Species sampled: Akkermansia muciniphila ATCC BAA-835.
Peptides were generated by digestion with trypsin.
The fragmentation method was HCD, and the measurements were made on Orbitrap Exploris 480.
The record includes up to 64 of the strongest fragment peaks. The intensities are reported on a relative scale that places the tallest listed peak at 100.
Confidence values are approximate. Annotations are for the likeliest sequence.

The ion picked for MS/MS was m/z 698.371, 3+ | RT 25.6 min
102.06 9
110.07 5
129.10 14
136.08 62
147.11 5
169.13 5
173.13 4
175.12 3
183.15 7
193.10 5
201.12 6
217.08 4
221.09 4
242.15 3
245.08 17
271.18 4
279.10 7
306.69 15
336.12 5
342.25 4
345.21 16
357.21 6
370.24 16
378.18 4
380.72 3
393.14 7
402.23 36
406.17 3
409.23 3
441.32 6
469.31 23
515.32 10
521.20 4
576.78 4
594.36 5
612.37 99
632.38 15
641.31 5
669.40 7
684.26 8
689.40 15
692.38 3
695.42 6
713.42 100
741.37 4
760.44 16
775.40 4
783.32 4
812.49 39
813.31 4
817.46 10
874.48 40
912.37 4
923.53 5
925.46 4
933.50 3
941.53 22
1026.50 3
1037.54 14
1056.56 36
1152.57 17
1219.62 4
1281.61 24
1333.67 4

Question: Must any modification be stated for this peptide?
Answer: The answer is no.

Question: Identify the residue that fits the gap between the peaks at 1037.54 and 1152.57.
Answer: The gap amounts to 115.03; the matching residue is aspartate (D) at residue mass 115.03.

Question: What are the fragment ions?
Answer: 713.42 is y7, 612.37 is y6, 136.08 is imm. Y, 874.48 is b10, 812.49 is y8, 402.23 is y4, 1056.56 is y10, 1281.61 is b13, 469.31 is b5, 941.53 is y9, 1152.57 is b12, 245.08 is internal DE, 760.44 is b8, 370.24 is b4, 345.21 is y3, 689.40 is b7, 306.69 is y6++, 632.38 is b6, 1037.54 is b11, 129.10 is y1-H2O, 817.46 is b9, 515.32 is y5, 102.06 is imm. E, 279.10 is internal YD, 393.14 is internal GGYD, 441.32 is a5, 695.42 is y7-H2O, 201.12 is internal VT, 357.21 is y7++, 641.31 is b13++, 193.10 is internal YG-CO, 594.36 is y6-H2O, 147.11 is y1, 336.12 is internal GYD, 221.09 is internal YG, 576.78 is b12++, 217.08 is internal DE-CO, 342.25 is a4, 1219.62 is y11, 741.37 is b15++, 271.18 is b3, 1333.67 is y13, 173.13 is internal VT-CO, 409.23 is b9++, 242.15 is internal AAV, 380.72 is b8++

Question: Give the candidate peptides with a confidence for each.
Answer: KAAVVYGAGGYDEVTPLGPTK
Estimated probability: 99%

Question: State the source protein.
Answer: Anthranilate phosphoribosyltransferase (trpD, B2ULG6), residues 413 to 433.

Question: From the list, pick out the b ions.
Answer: b3, b4, b5, b6, b7, b8, b9, b10, b11, b12, b13 and b15.

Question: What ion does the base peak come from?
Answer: m/z 713.42: y7, the last 7 residues (TPLGPTK), charge 1+.